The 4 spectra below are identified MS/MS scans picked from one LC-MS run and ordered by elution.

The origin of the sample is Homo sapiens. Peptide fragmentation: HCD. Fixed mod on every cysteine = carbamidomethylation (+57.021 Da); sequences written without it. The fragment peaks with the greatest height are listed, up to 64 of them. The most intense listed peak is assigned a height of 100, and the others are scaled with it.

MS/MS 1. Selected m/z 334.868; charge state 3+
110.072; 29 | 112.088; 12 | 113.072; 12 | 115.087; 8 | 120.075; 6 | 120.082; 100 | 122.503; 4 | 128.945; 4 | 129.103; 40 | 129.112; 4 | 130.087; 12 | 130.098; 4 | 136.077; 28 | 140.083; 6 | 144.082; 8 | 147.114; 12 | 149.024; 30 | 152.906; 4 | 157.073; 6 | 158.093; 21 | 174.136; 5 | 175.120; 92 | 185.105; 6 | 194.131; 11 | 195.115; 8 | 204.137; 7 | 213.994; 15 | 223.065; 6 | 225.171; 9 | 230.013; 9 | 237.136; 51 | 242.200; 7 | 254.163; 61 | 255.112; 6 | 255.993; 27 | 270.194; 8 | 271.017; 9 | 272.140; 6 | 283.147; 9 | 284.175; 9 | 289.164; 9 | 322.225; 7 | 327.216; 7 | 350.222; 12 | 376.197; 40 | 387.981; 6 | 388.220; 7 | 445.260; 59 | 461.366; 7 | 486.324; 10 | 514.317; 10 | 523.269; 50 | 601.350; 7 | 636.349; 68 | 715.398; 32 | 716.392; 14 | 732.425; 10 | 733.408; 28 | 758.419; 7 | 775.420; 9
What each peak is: 175.12: y1 | 289.16: y2 | 376.20: y3 | 523.27: y4 | 636.35: y5 | 733.41: y6 | 445.26: y7^2 | 270.19: b2 | 158.09: y1-17 | 272.14: y2-17 | 715.40: y6-18 | 716.39: y6-17 | 350.22: b3-17 | 242.20: a2 | 254.16: int RP | 514.32: int RPIF | 112.09: immonium R-17 | 120.08: immonium F
Ranking:
1. IRPIFSNR	0.99
Source protein: Spliceosome associated factor 3, U4/U6 recycling protein (SART3, Q15020)

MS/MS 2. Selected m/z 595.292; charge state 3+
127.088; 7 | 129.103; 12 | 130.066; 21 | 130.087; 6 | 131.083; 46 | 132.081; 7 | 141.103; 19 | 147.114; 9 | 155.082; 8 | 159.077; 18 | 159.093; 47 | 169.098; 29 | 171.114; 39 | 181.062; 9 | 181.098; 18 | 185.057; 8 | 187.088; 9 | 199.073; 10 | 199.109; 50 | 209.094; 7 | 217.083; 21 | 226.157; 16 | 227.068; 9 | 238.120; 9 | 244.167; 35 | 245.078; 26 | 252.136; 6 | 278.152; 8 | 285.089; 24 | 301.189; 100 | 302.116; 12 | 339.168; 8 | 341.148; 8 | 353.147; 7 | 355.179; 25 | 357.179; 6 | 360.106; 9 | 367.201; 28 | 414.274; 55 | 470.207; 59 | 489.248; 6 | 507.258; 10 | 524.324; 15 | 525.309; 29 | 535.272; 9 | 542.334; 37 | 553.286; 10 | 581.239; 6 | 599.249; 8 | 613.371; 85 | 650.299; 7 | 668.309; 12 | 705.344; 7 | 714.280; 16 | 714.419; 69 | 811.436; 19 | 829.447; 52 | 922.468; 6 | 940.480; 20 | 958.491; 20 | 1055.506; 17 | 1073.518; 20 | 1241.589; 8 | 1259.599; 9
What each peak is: 147.11: y1 | 244.17: y2 | 301.19: y3 | 414.27: y4 | 542.33: y5 | 613.37: y6 | 714.42: y7 | 829.45: y8 | 958.49: y9 | 1073.52: y10 | 1259.60: y11 | 159.08: b2 | 357.18: b4 | 129.10: y1-18 | 130.09: y1-17 | 226.16: y2-18 | 525.31: y5-17 | 811.44: y8-18 | 940.48: y9-18 | 1055.51: y10-18 | 1241.59: y11-18 | 705.34: y13-18^2 | 238.12: b3-18 | 339.17: b4-18 | 507.26: b6-18 | 131.08: a2 | 127.09: int GP-28 | 141.10: int AP-28 | 155.08: int GP | 169.10: int AP | 171.11: int IG | 181.10: int PT-18 | 199.07: int DT-18 | 199.11: int PT | 217.08: int DT | 227.07: int DE-18 | 245.08: int DE | 302.12: int WD | 355.18: int PAW | 360.11: int DED | 367.20: int APTP | 470.21: int PAWD | 599.25: int PAWDE | 668.31: int PTPAWD | 714.28: int PAWDED | 159.09: immonium W
Ranking:
1. SAPTPAWDEDTAQIGPK	0.99
Source protein: Zinc finger protein 692 (ZNF692, Q9BU19)

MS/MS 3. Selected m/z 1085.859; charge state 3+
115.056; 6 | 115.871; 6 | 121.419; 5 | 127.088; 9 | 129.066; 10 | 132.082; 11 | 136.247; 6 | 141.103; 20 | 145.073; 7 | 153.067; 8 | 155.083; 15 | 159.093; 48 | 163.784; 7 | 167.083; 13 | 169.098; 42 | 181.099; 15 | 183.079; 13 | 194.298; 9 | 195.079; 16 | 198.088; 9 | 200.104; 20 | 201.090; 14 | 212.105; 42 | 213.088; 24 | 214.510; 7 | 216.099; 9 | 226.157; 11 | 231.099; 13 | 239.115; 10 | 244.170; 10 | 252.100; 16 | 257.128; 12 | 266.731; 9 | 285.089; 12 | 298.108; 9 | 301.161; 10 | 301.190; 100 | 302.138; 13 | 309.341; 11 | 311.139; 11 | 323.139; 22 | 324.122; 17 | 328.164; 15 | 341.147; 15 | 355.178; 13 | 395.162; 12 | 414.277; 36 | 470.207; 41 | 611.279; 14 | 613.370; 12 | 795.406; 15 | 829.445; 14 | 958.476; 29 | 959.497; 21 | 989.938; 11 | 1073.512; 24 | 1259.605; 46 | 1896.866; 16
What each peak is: 244.17: y2 | 301.19: y3 | 414.28: y4 | 613.37: y6 | 829.45: y8 | 958.48: y9 | 1073.51: y10 | 1259.61: y11 | 200.10: b2 | 328.16: b3 | 226.16: y2-18 | 183.08: b2-17 | 311.14: b3-17 | 611.28: b6-18 | 795.41: b8-18 | 127.09: int GP-28 | 141.10: int AP-28 | 155.08: int GP | 169.10: int AP | 198.09: int SQ-18 | 201.09: int EA | 213.09: int TE-18 | 216.10: int SQ | 231.10: int TE | 257.13: int QQ | 302.14: int TEA | 355.18: int PAW | 470.21: int PAWD | 159.09: immonium W
Ranking:
1. AQQTEALASTGSQAQSAPTPAWDEDTAQIGPK	0.90
Source protein: Zinc finger protein 692 (ZNF692, Q9BU19)

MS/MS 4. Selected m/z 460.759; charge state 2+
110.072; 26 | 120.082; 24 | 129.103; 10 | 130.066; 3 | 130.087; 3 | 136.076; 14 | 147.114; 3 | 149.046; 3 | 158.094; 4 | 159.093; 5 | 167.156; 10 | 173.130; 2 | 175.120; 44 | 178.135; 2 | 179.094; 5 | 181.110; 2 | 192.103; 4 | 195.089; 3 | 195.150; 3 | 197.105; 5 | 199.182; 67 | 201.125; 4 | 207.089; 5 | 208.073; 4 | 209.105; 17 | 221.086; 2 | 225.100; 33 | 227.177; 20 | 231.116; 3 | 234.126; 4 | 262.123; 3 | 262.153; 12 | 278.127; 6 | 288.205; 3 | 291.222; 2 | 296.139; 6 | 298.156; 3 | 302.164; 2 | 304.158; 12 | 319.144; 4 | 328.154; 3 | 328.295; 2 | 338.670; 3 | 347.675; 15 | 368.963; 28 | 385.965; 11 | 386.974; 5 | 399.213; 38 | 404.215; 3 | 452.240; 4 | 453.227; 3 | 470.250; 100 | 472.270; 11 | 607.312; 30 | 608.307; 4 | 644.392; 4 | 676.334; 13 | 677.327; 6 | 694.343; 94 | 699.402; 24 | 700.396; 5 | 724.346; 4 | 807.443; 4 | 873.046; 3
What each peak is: 175.12: y1 | 262.15: y2 | 399.21: y3 | 470.25: y4 | 607.31: y5 | 304.16: y5^2 | 694.34: y6 | 347.68: y6^2 | 404.22: y7^2 | 227.18: b2 | 158.09: y1-17 | 452.24: y4-18 | 453.23: y4-17 | 676.33: y6-18 | 338.67: y6-18^2 | 199.18: a2 | 173.13: int LS-28 | 181.11: int HA-28 | 197.11: int SH-28 | 201.13: int LS | 207.09: int SH-18 | 209.11: int HA | 225.10: int SH | 278.13: int SHA-18 | 296.14: int SHA | 110.07: immonium H
Ranking:
1. LLSHAHSR	0.99
Source protein: Zinc finger protein 692 (ZNF692, Q9BU19)